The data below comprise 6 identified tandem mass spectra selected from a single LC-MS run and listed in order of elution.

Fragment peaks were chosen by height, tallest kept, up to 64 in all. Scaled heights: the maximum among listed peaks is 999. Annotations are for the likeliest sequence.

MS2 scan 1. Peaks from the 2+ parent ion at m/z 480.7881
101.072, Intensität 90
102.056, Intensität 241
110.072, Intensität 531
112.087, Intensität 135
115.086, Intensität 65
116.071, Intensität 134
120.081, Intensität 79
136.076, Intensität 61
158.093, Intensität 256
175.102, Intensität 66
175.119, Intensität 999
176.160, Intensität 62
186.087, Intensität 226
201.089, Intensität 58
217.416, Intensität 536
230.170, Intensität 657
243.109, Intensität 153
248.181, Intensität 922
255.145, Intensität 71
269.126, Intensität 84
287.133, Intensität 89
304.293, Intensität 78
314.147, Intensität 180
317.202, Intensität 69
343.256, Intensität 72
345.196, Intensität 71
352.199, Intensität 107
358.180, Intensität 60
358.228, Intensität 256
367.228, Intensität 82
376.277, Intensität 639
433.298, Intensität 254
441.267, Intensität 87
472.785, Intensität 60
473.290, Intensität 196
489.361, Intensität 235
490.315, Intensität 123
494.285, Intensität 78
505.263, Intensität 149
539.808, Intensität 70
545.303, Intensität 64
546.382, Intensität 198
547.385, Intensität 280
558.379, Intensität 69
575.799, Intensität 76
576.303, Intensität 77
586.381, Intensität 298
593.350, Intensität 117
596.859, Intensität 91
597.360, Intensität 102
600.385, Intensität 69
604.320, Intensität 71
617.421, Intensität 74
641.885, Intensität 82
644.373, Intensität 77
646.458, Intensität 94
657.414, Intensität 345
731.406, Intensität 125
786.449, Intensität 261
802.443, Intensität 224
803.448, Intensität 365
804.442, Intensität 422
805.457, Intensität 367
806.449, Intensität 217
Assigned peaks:
mz,ion
175.119,y1 +R
545.303,y5
644.373,y6 +V
317.202,b1 +[TMT6plex]-S
473.290,b3 +VG
586.381,b4 +L
657.414,b5 +A
786.449,b6 +E
158.093,y1-NH3
287.133,y2-NH3
558.379,a4
102.056,immonium E
112.087,immonium R-NH3
230.170,whole tag
Candidate peptides:
* [TMT6plex]-SVGLAER (almost certain)
Modifications: a TMT 6/10/11-plex tag on the N-terminus
Monoisotopic mass: 959.5603 Da
Error: +1.4 ppm
Source protein: Acyl-CoA dehydrogenase family member 11 (Acad11, B3DMA2)
Species: Rattus norvegicus

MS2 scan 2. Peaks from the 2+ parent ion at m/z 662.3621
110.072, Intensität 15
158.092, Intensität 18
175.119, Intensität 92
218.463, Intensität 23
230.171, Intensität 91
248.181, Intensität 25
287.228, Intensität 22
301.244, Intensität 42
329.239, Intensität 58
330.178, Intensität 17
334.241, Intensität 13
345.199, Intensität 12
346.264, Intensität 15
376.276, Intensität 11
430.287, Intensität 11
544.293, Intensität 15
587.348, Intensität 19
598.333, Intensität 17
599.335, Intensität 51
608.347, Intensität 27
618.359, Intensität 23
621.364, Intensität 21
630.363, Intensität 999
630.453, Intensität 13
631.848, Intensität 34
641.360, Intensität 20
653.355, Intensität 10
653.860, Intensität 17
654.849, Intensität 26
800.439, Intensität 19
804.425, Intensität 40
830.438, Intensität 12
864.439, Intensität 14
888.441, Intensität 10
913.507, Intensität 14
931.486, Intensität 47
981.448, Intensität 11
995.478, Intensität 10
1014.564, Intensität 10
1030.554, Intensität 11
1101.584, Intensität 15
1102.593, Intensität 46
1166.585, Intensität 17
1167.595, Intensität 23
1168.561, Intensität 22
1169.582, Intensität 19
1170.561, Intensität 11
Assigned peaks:
mz,ion
175.119,y1 +R
618.359,y6
995.478,y9 +TM[Oxidation]E
329.239,b1 +[TMT6plex]-V
430.287,b2 +T
864.439,b6
158.092,y1-NH3
330.178,y3-NH3
830.438,y8-CH4SO
931.486,y9-CH4SO
800.439,b6-CH4SO
1014.564,b8-CH4SO
301.244,a1
630.363,prec-CH4SO++
653.355,prec-H2O++
230.171,whole tag
Candidate peptides:
* [TMT6plex]-VTM[Oxidation]ESALTAR (highly likely)
Modifications: a TMT 6/10/11-plex tag on the N-terminus and oxidation on M3
Monoisotopic mass: 1322.7067 Da
Error: +2.2 ppm
Source protein: Unconventional myosin-Ic (Myo1c, Q63355)
Species: Rattus norvegicus

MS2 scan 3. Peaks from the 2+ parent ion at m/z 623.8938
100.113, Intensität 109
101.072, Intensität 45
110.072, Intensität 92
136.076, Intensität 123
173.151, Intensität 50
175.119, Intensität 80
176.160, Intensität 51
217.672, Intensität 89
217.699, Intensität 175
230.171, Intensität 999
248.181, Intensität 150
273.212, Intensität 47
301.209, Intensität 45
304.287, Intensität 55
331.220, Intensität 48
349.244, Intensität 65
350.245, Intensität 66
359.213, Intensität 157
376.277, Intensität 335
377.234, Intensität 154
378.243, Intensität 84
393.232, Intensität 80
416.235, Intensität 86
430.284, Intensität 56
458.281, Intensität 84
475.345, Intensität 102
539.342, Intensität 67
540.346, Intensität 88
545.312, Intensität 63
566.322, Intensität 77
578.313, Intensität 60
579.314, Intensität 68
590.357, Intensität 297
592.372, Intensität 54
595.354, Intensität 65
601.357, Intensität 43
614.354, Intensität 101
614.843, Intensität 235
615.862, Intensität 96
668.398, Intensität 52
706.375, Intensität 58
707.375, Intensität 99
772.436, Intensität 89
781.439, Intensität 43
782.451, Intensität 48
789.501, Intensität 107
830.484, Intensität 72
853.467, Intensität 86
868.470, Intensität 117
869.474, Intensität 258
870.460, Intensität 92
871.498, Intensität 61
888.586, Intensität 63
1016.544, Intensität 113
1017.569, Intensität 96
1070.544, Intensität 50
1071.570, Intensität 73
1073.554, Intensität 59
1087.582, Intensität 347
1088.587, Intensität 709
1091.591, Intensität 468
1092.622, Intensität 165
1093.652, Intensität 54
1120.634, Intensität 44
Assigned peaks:
mz,ion
376.277,y1 +K[TMT6plex]
475.345,y2 +V
789.501,y5 +SQV
888.586,y6 +V
359.213,b1 +[TMT6plex]-E
458.281,b2 +V
545.312,b3 +S
772.436,b5 +QV
871.498,b6 +V
331.220,a1
430.284,a2
101.072,immonium Q
230.171,whole tag
Candidate peptides:
* [TMT6plex]-EVSQVVK[TMT6plex] (highly likely)
Modifications: a TMT 6/10/11-plex tag on the N-terminus and a TMT 6/10/11-plex tag on K7
Monoisotopic mass: 1245.7698 Da
Error: +2.6 ppm

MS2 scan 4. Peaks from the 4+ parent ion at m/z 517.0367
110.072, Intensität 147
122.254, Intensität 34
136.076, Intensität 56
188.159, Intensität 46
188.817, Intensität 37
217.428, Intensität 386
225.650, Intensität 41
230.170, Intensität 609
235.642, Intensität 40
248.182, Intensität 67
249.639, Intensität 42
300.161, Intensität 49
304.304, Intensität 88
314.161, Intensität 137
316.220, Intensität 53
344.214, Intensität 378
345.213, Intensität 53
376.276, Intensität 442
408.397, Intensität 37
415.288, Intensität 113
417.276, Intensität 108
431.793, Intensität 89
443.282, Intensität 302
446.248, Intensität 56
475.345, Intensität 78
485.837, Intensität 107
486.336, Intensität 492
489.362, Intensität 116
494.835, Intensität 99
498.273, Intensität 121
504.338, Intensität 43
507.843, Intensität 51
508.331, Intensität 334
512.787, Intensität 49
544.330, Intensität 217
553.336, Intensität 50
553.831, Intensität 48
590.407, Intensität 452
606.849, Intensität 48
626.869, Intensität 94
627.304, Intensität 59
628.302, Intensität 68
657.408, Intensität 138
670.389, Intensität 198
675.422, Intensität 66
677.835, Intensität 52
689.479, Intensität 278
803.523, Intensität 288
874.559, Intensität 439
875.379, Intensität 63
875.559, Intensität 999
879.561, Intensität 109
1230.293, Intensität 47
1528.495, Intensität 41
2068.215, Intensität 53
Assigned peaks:
mz,ion
376.276,y1 +K[TMT6plex]
431.793,y3++ +K[TMT6plex]E
553.336,y5++ +QD
626.869,y6++ +F
670.389,y7++ +S
498.273,b2 +[TMT6plex]-MH
249.639,b2++
627.304,b3 +E
314.161,b3++
544.330,y5-H2O++
512.787,prec-NH3++++
110.072,immonium H
230.170,whole tag
Candidate peptides:
* [TMT6plex]-MHEVSFQDK[TMT6plex]EK[TMT6plex] (highly likely)
Modifications: a TMT 6/10/11-plex tag on the N-terminus, a TMT 6/10/11-plex tag on K9 and a TMT 6/10/11-plex tag on K11
Monoisotopic mass: 2064.1282 Da
Error: -5.1 ppm
Source protein: Kinesin heavy chain isoform 5C (Kif5c, P56536)
Species: Rattus norvegicus

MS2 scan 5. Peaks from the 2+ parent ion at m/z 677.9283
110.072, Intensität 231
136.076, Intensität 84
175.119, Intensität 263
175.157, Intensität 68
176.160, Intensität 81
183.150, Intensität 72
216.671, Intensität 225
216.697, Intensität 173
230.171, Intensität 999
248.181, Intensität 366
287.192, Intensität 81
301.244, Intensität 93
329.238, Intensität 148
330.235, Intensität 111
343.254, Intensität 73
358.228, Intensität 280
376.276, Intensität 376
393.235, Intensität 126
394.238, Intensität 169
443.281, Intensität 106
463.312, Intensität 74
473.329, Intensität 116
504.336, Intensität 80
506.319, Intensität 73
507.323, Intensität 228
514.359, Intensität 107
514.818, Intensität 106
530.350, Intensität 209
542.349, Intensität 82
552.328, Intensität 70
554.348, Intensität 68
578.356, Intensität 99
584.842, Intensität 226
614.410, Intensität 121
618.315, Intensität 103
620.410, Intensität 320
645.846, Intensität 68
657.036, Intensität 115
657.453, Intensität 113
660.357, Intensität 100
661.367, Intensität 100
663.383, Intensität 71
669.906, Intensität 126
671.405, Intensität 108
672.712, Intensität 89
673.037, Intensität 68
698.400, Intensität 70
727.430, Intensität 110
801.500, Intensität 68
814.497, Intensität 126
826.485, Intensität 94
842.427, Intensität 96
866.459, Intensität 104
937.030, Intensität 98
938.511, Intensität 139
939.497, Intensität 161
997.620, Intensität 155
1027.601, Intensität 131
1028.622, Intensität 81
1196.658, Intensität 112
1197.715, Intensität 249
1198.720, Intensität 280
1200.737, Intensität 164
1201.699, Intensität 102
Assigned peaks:
mz,ion
376.276,y1 +K[TMT6plex]
657.453,y4 +PAL
801.500,y6 +GS
997.620,y8 +PV
287.192,b1 +[TMT6plex]-G
358.228,b2 +A
554.348,b4 +PV
698.400,b6 +GS
330.235,a2
230.171,whole tag
Candidate peptides:
* [TMT6plex]-GAPVGSPALK[TMT6plex] (highly likely)
Modifications: a TMT 6/10/11-plex tag on the N-terminus and a TMT 6/10/11-plex tag on K10
Monoisotopic mass: 1353.8386 Da
Error: +2.6 ppm
Likely also present: [TMT6plex]-VNVGQVGPK[TMT6plex] (2+, m/z 678.43): b2 443.281, y2 473.329, y3 530.350, b3 542.349, b5 727.430, y6 814.497, y8 1027.601

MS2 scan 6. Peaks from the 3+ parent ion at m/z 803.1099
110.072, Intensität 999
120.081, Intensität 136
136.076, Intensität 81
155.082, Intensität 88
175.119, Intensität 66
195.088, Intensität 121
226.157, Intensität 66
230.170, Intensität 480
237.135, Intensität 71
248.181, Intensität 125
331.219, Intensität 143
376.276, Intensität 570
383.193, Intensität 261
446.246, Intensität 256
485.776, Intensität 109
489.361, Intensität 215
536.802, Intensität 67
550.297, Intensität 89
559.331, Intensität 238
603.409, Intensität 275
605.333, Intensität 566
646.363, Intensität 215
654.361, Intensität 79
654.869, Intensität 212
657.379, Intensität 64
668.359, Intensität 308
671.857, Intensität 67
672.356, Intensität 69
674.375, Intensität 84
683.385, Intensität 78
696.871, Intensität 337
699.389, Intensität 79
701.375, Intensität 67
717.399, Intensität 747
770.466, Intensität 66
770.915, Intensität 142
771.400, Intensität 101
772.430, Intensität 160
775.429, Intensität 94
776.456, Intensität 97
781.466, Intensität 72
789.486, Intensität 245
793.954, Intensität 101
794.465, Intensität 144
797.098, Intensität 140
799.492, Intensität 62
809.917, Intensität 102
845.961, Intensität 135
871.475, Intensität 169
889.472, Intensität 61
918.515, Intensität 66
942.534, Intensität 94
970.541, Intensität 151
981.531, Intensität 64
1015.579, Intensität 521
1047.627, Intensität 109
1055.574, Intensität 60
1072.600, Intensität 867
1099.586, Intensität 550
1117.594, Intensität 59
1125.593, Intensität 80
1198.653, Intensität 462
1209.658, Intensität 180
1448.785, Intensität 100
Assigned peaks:
mz,ion
376.276,y1 +K[TMT6plex]
489.361,y2 +L
603.409,y3 +N
789.486,y4 +W
1015.579,y6 +PE
1072.600,y7 +G
536.802,y7++
1209.658,y8 +H
605.333,y8++
654.869,y9++ +V
845.961,y13++
981.531,y16++ +ISA
331.219,b1 +[TMT6plex]-T
446.246,b2 +D
559.331,b3 +I
646.363,b4 +S
717.399,b5 +A
871.475,b7 +PG
970.541,b8 +V
1099.586,b9 +E
1198.653,b10 +V
668.359,b11++ +H
696.871,b12++ +G
809.917,b14++ +PE
1055.574,y7-NH3
699.389,b5-H2O
797.098,prec-H2O+++
155.082,internal-PG
195.088,internal-HG
237.135,internal-VH
383.193,internal-PGVE
110.072,immonium H
230.170,whole tag
Candidate peptides:
* [TMT6plex]-TDISAPGVEVHGPEWNLK[TMT6plex] (almost certain)
Modifications: a TMT 6/10/11-plex tag on the N-terminus and a TMT 6/10/11-plex tag on K18
Monoisotopic mass: 2406.2949 Da
Error: +5.4 ppm
Source protein: AHNAK nucleoprotein (Ahnak, A0ABK0LFP9)
Species: Rattus norvegicus

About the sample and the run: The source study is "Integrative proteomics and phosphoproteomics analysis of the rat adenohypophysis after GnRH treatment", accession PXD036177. The biological material was derived from Rattus norvegicus. Recorded for this sample: material: adenohypophysis; multiplexed conditions: negative control and GnRH (gonadorelin) treated. The digesting enzyme was trypsin. Instrument used: Q Exactive HF. Fragmentation used: HCD.